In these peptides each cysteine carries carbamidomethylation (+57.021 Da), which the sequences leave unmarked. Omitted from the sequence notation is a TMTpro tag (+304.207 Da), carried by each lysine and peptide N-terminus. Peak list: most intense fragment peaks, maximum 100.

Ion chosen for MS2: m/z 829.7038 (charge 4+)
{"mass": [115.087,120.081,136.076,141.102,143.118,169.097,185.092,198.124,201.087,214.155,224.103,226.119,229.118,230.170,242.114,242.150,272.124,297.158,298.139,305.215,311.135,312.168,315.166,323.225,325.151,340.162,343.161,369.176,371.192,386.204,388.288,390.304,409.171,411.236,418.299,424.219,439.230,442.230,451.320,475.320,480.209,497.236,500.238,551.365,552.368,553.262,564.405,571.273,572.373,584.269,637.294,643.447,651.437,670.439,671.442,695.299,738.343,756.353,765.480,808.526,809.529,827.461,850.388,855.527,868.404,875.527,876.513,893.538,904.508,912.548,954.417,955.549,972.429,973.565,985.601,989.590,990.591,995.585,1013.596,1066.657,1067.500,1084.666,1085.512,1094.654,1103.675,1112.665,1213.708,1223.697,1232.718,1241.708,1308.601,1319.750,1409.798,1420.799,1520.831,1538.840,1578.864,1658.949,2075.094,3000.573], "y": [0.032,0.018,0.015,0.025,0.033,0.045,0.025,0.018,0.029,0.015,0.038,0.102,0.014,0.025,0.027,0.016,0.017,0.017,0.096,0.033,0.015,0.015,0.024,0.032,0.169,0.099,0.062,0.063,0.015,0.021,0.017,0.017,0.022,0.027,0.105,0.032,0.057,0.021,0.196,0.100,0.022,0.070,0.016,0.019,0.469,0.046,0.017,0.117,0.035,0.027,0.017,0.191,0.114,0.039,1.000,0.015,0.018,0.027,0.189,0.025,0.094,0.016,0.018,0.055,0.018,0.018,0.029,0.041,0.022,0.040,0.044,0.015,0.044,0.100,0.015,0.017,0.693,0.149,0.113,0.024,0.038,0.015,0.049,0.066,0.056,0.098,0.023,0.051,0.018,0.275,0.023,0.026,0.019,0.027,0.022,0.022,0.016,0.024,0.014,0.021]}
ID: LGPVPSGTVEPAEAQSATSELPQNVTK
Confidence: very strong
Formula: C132[13C]14H241N33[15N]4O49; Share of listed intensity explained: 81%; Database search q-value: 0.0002; Taxon: Rattus norvegicus; Order not shown by the fragments: P5-S6, P11-A12, A14-Q15, S16-A17
Ions assigned: 671.44 b4, 990.59 y6, 552.37 y2, 1241.71 b10, 451.32 y1, 643.45 a4, 765.48 y4, 995.59 b8-H2O, 571.27 internal PSGTVE, 651.44 y3, 1013.60 b8, 418.30 b1, 226.12 internal PQ, 973.57 y6-NH3, 475.32 b2, 340.16 internal PQN, 1112.67 b9, 298.14 internal EPA, 497.24 internal PAEAQ, 1094.65 b9-H2O, 369.18 internal PAEA, 343.16 internal PSGT, 439.23 internal PQNV, 1103.68 y7, 855.53 b6, 1223.70 b10-H2O, 169.10 internal PA, 893.54 y5, 912.55 b7, 224.10 internal PSG-H2O, 572.37 b3, 305.22 intact tag, 201.09 internal AE, 876.51 y5-NH3, 584.27 internal PAEAQS, 1420.80 y10, 242.11 internal PSG, 1319.75 y9, 141.10 internal PA-CO, 185.09 internal PS, 315.17 internal NVT, 1213.71 a10, 1538.84 b13, 1520.83 b13-H2O, 442.23 internal PSGTV, 1409.80 b12, 198.12 internal PQ-CO, 1232.72 y8, 875.53 y5-H2O, 272.12 internal AEA, 297.16 internal NVT-H2O, 390.30 a1, 1578.86 y12, 985.60 a8, 1084.67 a9, 229.12 internal VE, 2075.09 y17

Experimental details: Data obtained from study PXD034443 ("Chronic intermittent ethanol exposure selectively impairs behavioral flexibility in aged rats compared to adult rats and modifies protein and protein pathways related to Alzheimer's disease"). organism=Rattus norvegicus. Experimental condition: material: hippocampus; time: young adult (8 weeks old at start); tmt mix: ethanol gavage and water gavage rats; fraction: 23. The proteins were cleaved with trypsin. These spectra were measured on Q Exactive HF.